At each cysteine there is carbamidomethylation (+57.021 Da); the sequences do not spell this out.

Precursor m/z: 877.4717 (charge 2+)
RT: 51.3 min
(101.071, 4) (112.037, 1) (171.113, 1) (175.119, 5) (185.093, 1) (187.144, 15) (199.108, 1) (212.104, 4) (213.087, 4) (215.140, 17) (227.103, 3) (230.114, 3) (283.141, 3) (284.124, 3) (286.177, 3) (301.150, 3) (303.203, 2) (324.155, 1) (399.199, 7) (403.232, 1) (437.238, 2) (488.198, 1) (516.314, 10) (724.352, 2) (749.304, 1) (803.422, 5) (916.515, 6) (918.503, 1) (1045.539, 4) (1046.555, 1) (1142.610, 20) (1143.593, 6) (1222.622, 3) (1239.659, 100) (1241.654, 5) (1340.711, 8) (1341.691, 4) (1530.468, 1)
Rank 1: TLAQTPPELTADIVER, 99%
PTMs: none
Cleavages seen: 10 of 15
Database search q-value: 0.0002
From protein: Cell shape-determining protein MreB (mreB, S6A8Q9)
Observed mass: 1752.929 Da
Residues whose order the peaks leave open: T1-L2, P7-E8, T10-D12, V14-E15
Peak labels: y11+ = 1239.659 | y10+ = 1142.610 | b2+ = 215.140 | a2+ = 187.144 | y4+ = 516.314 | y12+ = 1340.711 | y8+ = 916.515 | y1+ = 175.119 | y7+ = 803.422 | immonium Q = 101.071 | QT-H2O internal = 212.104 | y11-NH3+ = 1222.622 | b3+ = 286.177 | PE internal = 227.103 | AQT-H2O internal = 283.141 | AQT internal = 301.150 | QT internal = 230.114 | PPEL internal = 437.238 | y3+ = 403.232 | PPE internal = 324.155 | TP internal = 199.108 | TP-CO internal = 171.113

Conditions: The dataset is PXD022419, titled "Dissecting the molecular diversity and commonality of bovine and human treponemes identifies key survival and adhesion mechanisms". Sample details: organism: Treponema pedis; material: cell pellet. Protease: trypsin. The instrument was Q Exactive.